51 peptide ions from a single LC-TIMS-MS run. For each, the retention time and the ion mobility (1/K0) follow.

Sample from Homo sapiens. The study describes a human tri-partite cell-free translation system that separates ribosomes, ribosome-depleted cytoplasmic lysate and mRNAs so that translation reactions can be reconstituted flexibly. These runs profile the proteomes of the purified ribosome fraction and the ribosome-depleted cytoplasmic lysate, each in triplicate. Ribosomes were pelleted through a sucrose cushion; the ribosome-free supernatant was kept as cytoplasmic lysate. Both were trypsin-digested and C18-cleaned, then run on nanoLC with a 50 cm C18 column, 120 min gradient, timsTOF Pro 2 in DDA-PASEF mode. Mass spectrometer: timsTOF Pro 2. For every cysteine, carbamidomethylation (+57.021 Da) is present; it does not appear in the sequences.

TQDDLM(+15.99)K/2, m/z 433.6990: 10.0 min, 1/K0 0.743
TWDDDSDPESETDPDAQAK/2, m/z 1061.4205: 38.4 min, 1/K0 1.159
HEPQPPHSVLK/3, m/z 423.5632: 19.1 min, 1/K0 0.769
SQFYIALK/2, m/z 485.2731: 65.3 min, 1/K0 0.827
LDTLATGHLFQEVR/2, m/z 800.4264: 69.0 min, 1/K0 1.102
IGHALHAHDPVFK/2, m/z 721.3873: 23.2 min, 1/K0 1.024
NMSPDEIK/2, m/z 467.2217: 25.3 min, 1/K0 0.813
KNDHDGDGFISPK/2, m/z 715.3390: 19.6 min, 1/K0 0.989
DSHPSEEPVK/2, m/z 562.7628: 10.6 min, 1/K0 0.835
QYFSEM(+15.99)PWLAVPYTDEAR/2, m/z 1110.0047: 93.9 min, 1/K0 1.229
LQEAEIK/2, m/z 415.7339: 20.0 min, 1/K0 0.756
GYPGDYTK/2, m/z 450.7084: 19.5 min, 1/K0 0.767
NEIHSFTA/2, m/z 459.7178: 32.1 min, 1/K0 0.798
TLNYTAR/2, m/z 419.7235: 19.8 min, 1/K0 0.759
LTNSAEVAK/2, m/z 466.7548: 13.7 min, 1/K0 0.805
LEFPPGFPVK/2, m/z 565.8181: 86.1 min, 1/K0 0.849
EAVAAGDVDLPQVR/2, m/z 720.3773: 62.0 min, 1/K0 0.974
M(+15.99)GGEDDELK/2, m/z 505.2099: 13.1 min, 1/K0 0.817
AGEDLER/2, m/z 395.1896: 12.1 min, 1/K0 0.733
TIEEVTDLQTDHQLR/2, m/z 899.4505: 51.8 min, 1/K0 1.149
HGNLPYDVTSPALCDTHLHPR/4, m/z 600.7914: 55.5 min, 1/K0 0.888
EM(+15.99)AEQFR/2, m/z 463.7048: 15.6 min, 1/K0 0.807
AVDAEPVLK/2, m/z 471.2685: 36.7 min, 1/K0 0.832
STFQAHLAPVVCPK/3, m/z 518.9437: 54.4 min, 1/K0 0.861
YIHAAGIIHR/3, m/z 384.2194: 26.7 min, 1/K0 0.714
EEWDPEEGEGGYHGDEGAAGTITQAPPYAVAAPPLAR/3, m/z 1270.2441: 84.1 min, 1/K0 1.136
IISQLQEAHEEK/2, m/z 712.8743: 26.9 min, 1/K0 1.017
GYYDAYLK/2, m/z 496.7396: 49.8 min, 1/K0 0.843
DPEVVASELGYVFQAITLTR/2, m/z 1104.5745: 105.9 min, 1/K0 1.221
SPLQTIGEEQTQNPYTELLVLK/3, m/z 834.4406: 102.4 min, 1/K0 1.033
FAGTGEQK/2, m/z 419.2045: 9.9 min, 1/K0 0.750
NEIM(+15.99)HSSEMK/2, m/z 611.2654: 9.9 min, 1/K0 0.911
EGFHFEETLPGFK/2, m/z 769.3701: 78.2 min, 1/K0 1.035
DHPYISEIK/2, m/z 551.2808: 35.3 min, 1/K0 0.891
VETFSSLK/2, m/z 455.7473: 38.0 min, 1/K0 0.798
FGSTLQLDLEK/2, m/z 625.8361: 69.9 min, 1/K0 0.953
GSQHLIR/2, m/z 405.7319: 10.5 min, 1/K0 0.767
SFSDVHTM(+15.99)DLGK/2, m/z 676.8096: 31.7 min, 1/K0 0.948
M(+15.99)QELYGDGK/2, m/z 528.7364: 18.8 min, 1/K0 0.843
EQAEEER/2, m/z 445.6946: 7.9 min, 1/K0 0.773
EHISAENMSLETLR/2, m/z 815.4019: 55.3 min, 1/K0 1.026
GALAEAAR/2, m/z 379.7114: 15.4 min, 1/K0 0.741
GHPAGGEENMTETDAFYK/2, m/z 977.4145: 40.4 min, 1/K0 1.107
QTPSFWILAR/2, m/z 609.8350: 89.5 min, 1/K0 0.914
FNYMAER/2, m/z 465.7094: 34.3 min, 1/K0 0.800
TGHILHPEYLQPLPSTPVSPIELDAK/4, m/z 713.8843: 84.0 min, 1/K0 1.023
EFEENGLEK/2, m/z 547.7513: 29.1 min, 1/K0 0.878
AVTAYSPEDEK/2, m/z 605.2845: 24.6 min, 1/K0 0.903
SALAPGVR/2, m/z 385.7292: 24.8 min, 1/K0 0.719
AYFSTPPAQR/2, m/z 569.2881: 37.7 min, 1/K0 0.882
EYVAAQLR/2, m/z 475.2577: 34.6 min, 1/K0 0.821